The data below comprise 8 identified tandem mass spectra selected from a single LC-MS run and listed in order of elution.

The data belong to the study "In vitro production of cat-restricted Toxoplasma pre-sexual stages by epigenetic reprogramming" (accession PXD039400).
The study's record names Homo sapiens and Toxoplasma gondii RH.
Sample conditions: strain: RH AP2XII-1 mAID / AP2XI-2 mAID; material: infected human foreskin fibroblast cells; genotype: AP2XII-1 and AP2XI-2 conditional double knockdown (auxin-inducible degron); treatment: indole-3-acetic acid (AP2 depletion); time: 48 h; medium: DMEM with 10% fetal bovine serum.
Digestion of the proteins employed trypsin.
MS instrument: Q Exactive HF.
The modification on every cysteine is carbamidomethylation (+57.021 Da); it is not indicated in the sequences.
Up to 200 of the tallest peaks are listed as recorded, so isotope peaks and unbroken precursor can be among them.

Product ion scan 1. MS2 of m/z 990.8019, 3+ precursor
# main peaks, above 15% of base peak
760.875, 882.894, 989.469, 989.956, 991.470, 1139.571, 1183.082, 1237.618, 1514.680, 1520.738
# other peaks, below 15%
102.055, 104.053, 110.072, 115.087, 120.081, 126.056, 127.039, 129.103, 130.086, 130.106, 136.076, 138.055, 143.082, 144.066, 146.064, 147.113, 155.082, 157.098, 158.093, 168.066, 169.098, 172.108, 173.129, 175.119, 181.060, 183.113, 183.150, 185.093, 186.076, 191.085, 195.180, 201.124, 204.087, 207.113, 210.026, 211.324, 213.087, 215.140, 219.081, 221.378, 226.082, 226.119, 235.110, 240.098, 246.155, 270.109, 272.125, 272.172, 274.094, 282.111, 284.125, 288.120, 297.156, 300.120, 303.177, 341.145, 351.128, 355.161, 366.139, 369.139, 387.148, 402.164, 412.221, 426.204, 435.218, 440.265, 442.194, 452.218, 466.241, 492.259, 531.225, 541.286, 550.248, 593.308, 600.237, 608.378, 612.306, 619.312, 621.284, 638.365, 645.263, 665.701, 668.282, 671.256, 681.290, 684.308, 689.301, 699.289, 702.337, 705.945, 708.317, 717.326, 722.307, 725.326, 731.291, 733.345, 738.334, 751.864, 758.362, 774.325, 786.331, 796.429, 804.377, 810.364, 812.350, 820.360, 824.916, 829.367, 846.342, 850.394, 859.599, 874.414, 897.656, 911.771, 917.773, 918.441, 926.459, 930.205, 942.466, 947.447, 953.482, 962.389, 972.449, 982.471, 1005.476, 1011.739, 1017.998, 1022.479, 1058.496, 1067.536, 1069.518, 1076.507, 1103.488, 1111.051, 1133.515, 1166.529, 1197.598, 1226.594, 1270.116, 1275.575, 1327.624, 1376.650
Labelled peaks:
imm E	102.055
imm M	104.053
imm H	110.072
y1-H2O+	129.103
y1-NH3+	130.086
y1-H2O+ M+1	130.106
y1+	147.113
int. PG	155.082
int. SP-CO	157.098
int. PA	169.098
int. SP	185.093
a2+	191.085
int. PD	213.087
b2+	219.081
int. ESA-H2O	270.109
int. PGE	284.125
int. ESA	288.120
int. SPD	300.120
int. GEPA	355.161
int. SPDS	387.148
int. KPGE	412.221
y4+	440.265
int. PASGE	442.194
int. PTGHV	492.259
y13++	619.312
y6+	638.365
b15++	725.326
y16-H2O++	751.864
y16++	760.875
y8+	796.429
y17++	824.916
y29+++	917.773
y20++	953.482
y21++	1017.998
y22++	1067.536
y11+	1069.518
y23++	1111.051
y24++	1139.571
b25++	1166.529
y25++	1183.082
y26++	1226.594
y13+	1237.618
y27++	1270.116
y28++	1327.624
y16+	1520.738
Possible sequences:
- MSPDSSSGSVESAVKPGEPASGESAPTGHVK via the M+1 peak - very strong, 99%
Mods: none
Protein match: Uncharacterized protein (BN1205_069700, B9Q3H1)
Protein positions: 27-57

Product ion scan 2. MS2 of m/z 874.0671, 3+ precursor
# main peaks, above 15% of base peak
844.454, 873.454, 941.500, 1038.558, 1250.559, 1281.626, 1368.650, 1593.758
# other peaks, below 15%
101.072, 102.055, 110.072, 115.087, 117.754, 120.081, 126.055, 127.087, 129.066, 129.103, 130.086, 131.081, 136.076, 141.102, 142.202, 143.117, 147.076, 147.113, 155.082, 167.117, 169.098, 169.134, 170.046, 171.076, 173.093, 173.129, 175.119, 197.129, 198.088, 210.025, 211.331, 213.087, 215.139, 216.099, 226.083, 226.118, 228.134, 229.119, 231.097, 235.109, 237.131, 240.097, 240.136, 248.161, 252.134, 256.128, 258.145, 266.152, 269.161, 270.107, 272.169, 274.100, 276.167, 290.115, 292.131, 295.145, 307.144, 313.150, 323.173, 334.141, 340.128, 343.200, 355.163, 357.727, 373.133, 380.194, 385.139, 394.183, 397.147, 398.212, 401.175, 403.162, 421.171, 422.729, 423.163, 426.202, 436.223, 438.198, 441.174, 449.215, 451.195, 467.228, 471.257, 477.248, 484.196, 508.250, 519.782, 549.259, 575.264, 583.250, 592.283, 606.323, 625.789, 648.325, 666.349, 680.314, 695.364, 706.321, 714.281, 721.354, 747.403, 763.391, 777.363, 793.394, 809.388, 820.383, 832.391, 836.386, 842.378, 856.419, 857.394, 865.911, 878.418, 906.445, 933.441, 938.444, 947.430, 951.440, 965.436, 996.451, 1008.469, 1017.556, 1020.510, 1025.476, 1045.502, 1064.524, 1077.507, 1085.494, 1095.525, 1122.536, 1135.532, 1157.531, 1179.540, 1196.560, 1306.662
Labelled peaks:
imm Q	101.072
imm E	102.055
imm F	120.081
y1+	175.119
int. VSA-H2O	240.136
int. VSA	258.145
y2+	276.167
b3+	334.141
int. DQE	373.133
b4-H2O+	403.162
b4+	421.171
y8++	422.729
y9++	471.257
y10++	519.782
y5+	549.259
y6+	648.325
y7+	747.403
y8+	844.454
y9+	941.500
y10+	1038.558
Possible sequences:
- ADFSVDQESGETDAEPPPVVSADTR via the M+1 peak - strong, 90%
Mods: none

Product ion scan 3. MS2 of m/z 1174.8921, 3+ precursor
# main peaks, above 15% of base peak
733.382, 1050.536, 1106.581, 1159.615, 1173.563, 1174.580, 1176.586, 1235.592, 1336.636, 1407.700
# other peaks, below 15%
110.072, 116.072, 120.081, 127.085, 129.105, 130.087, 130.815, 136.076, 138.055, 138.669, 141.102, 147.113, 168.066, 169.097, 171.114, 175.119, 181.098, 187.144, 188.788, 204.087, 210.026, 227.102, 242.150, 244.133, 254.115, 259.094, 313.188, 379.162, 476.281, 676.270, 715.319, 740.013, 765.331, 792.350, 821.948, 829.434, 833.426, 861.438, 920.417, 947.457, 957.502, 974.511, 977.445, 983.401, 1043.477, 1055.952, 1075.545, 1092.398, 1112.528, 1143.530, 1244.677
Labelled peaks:
imm H	110.072
imm F	120.081
y1+	175.119
int. PE	227.102
b2+	242.150
y4+	476.281
y7+	733.382
b7-NH3+	792.350
y8+	861.438
b8-NH3+	920.417
y9-NH3+	957.502
y9+	974.511
b9-NH3+	977.445
y11+	1235.592
y12+	1336.636
y13+	1407.700
Possible sequences:
- QLEETHAQGTM(+15.99)SGPEFAGNIATCTLQGAETVTR via the M+1 peak - strong, 85%
Mods: oxidation on M11
Protein match: SAG-related sequence SRS19B (TGRH88_009860, A0A7J6KEY5)
Protein positions: 50-82

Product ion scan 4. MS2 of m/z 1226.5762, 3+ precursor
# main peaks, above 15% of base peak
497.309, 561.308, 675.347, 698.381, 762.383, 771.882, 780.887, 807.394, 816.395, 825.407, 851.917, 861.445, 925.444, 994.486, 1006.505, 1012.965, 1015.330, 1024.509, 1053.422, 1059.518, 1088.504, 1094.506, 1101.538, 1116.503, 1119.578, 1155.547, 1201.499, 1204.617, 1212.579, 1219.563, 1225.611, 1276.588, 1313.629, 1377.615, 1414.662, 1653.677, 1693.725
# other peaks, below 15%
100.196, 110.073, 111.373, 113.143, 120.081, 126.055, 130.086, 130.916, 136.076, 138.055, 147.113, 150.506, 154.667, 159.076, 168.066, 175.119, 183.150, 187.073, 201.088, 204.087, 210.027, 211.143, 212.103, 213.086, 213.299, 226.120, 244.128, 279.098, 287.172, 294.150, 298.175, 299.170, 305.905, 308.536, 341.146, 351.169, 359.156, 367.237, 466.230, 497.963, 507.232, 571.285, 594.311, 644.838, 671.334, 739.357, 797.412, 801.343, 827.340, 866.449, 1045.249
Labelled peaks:
imm H	110.073
y1-NH3+	130.086
imm Y	136.076
y1+	147.113
a2+	159.076
int. PL-CO	183.150
b2+	187.073
int. AE	201.088
int. PL	211.143
int. NP	212.103
int. TAA-H2O	226.120
int. TAA	244.128
int. YD	279.098
y3-CH4SO+	287.172
y2+	294.150
int. SPL	298.175
int. TEQ-H2O	341.146
y3+	351.169
int. TEQ	359.156
b5-H2O+	466.230
y5-CH4SO+	497.309
y5+	561.308
y6+	675.347
y7-CH4SO+	698.381
b14++	739.357
y7+	762.383
b15-H2O++	780.887
b16-H2O++	816.395
b16++	825.407
b17-H2O++	851.917
y8-CH4SO+	861.445
y8+	925.444
b10+	1006.505
y9-CH4SO+	1024.509
y9+	1088.504
b11+	1119.578
y10-CH4SO+	1155.547
y11-CH4SO+	1212.579
y10+	1219.563
y11+	1276.588
y12+	1377.615
Possible sequences:
- EGSPLSQGHLLTEQTAAVYDAETGMYYSNPIGM(+15.99)K via the M+3 peak - strong, 90%
Mods: oxidation on M33

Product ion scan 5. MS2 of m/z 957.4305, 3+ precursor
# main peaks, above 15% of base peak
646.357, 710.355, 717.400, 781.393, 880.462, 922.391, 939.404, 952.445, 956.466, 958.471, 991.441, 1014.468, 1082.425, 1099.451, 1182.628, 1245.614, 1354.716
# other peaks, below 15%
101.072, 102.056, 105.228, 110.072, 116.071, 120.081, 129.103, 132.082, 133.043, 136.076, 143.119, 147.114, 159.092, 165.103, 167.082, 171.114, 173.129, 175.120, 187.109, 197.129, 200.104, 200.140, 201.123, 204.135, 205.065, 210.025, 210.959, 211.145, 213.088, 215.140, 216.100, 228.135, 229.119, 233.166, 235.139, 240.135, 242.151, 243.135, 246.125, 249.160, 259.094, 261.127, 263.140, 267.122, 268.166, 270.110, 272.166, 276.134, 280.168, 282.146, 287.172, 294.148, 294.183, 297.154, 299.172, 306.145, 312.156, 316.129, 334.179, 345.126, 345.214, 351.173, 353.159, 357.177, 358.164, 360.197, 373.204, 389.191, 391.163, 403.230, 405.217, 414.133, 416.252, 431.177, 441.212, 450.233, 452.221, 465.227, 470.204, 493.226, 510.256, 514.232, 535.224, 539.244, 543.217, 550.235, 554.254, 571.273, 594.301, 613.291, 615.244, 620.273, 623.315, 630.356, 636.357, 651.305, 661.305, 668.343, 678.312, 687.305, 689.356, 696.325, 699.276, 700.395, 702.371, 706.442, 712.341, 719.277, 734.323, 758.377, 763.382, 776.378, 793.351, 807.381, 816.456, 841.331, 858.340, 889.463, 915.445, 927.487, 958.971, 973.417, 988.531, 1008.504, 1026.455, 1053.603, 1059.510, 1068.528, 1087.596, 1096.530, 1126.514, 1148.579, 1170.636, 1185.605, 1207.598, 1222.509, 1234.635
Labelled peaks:
a1+	101.072
imm E	102.056
imm H	110.072
imm F	120.081
y1-H2O+	129.103
imm C(cam)	133.043
imm Y	136.076
y1+	147.114
imm W	159.092
b2+	242.151
int. VAP	268.166
y3-CH4SO+	287.172
y2+	294.148
int. QVA	299.172
int. CPS	345.126
y3+	351.173
int. DFQ	391.163
y4-CH4SO+	450.233
b7++	470.204
b4-NH3+	493.226
b4+	510.256
y4+	514.232
b8++	550.235
y5+	613.291
int. PSWED	615.244
y6-CH4SO+	646.357
b5-H2O+	678.312
b5+	696.325
y6+	710.355
y7+	781.393
b6-NH3+	793.351
y8-CH4SO+	816.456
y8+	880.462
b7-NH3+	922.391
b7+	939.404
y9+	1008.504
b8-NH3+	1082.425
b8+	1099.451
Possible sequences:
- QLMHWNECPSWEDFQVAPVYGM(+15.99)K via the M+2 peak - very strong, 99%
Mods: oxidation on M22
Protein match: P-type Ca(2+) transporter (BN1205_025160, B6KJD0)
Protein positions: 940-962

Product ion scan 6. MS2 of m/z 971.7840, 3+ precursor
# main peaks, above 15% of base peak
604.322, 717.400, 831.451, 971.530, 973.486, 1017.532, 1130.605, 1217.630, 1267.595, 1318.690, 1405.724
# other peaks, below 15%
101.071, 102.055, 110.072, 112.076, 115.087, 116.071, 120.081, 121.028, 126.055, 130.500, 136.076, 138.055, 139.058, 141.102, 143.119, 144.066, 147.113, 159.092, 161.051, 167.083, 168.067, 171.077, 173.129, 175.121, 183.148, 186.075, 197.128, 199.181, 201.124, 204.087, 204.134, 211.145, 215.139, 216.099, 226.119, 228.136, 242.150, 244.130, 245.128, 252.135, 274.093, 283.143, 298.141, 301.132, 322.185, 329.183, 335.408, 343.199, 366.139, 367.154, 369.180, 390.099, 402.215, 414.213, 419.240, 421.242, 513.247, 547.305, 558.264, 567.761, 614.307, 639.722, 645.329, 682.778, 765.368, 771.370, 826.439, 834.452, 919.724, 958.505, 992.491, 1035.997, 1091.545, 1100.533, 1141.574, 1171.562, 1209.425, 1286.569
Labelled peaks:
imm Q	101.071
imm F	120.081
imm Y	136.076
imm W	159.092
int. SL-CO	173.129
y1+	175.121
int. SL	201.124
int. QS	216.099
int. QP	226.119
int. NI	228.136
int. PF	245.128
int. WN	301.132
y2+	322.185
y3-NH3+	402.215
int. LWN	414.213
y3+	419.240
y4+	547.305
y5+	604.322
y6+	717.400
y7+	831.451
y18++	992.491
y8+	1017.532
y19++	1035.997
y20-NH3++	1091.545
y9+	1130.605
b11+	1209.425
y10+	1217.630
y11+	1318.690
y12+	1405.724
Possible sequences:
- TTSDYM(+15.99)QSAADSLVSTSLWNIGQPFR plus a sodium ion in place of a proton (+21.982 Da), site not determined - strong, 90%

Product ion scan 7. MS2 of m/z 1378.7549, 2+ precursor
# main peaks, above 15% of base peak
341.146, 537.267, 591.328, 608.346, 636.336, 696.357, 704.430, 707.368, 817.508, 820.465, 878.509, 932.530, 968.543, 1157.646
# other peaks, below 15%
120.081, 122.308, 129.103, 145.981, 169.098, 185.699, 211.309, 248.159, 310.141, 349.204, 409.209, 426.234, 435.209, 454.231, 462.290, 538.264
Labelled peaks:
imm F	120.081
y1-H2O+	129.103
y2+	248.159
int. PPD	310.141
int. PQD	341.146
y3+	349.204
int. PPDV	409.209
int. PQDI	454.231
y4+	462.290
int. PPDVQ	537.267
y5+	591.328
int. PPDVQV	636.336
int. PQDILE	696.357
y6+	704.430
y7+	817.508
y8+	932.530
y10+	1157.646
Possible sequences:
- KLPPDVQVALFSATMPQDILELTTK via the M+1 peak - strong, 85%
- KLPPDVQ(+0.98)VALFSATMPQDILELTTK - very weak, 5%
Either deamidation, or the instrument picked a heavier isotope.
Mods: none
Protein match: RNA helicase (BN1205_001330, A0A0F7VFL4)
Protein positions: 208-232

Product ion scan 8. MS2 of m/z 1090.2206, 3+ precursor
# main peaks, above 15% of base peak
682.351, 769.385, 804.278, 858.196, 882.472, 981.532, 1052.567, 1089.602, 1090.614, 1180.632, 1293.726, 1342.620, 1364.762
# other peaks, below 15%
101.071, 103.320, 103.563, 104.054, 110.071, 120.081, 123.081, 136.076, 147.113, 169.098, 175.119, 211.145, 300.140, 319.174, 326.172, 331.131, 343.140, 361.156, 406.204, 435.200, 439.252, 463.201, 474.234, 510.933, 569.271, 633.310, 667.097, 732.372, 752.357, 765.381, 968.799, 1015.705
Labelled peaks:
imm Q	101.071
imm M	104.054
imm F	120.081
imm Y	136.076
int. PA	169.098
y1+	175.119
int. PAM	300.140
y3+	319.174
b3-H2O+	343.140
b3+	361.156
y4+	406.204
int. PAMY	463.201
b4+	474.234
y5+	569.271
int. PAMYVA	633.310
y6+	682.351
b6+	752.357
y7+	769.385
y8+	882.472
y9+	981.532
y10+	1052.567
y11+	1180.632
y12+	1293.726
b11+	1342.620
y13+	1364.762
Possible sequences:
- MTQIMFETFNVPAMYVAIQAVLSLYSSGR via the M+1 peak - very strong, 99%
Mods: none
Protein match: Actin (ACT1, P53476)
Protein positions: 120-148